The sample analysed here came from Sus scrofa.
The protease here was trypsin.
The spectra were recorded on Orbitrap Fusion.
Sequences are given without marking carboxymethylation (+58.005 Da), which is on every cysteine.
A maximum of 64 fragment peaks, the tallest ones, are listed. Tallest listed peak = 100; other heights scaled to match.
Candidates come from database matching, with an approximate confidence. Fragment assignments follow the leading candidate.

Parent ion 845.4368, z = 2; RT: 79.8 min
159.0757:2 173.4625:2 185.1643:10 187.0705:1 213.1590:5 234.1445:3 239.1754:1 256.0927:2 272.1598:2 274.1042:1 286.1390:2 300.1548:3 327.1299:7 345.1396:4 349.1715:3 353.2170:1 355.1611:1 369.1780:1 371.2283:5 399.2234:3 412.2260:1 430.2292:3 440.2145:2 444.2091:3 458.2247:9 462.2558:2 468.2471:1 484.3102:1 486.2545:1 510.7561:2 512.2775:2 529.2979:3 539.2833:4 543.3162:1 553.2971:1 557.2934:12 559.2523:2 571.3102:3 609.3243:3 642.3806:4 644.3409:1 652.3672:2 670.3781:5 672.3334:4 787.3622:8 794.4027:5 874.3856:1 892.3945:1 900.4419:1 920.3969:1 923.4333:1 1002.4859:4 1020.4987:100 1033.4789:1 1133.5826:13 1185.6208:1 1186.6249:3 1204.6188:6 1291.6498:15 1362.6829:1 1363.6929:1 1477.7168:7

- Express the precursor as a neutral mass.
  M = (m/z − 1.00728) × 2 = 1688.859 Da.

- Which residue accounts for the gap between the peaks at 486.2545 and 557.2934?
  A difference of 71.0389 is observed; it matches alanine (A), residue mass 71.0371.

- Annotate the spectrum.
  159.0757: internal AS, 185.1643: a2, 187.0705: internal N[+0.9840]A, 213.1590: b2, 234.1445: y2, 256.0927: internal N[+0.9840]AS-18, 272.1598: internal SAI, 274.1042: internal N[+0.9840]AS, 300.1548: internal LN[+0.9840]A, 345.1396: internal N[+0.9840]ASA, 349.1715: y3, 371.2283: a4, 399.2234: b4, 462.2558: y4, 468.2471: b5-18, 486.2545: b5, 510.7561: y9^2+, 529.2979: a6, 539.2833: b6-18, 557.2934: b6, 559.2523: internal PEGQF, 609.3243: y5, 642.3806: a7, 652.3672: b7-18, 670.3781: b7, 672.3334: internal PEGQFI, 794.4027: y7, 1002.4859: y9-18, 1020.4987: y9, 1133.5826: y10, 1204.6188: y11, 1291.6498: y12, 1362.6829: y13, 1363.6929: y13 M+1, 1477.7168: y14

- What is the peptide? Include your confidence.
  1. VLN[+0.9840]ASAIPEGQFIDSK [0.98]

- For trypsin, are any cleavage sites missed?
  Zero.

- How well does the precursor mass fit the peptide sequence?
  m/z (calc) = 845.4383; error = -1.8 ppm.

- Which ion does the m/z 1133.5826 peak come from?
  m/z 1133.5826 is identified as y10, representing the last 10 residues (IPEGQFIDSK), charge 1+.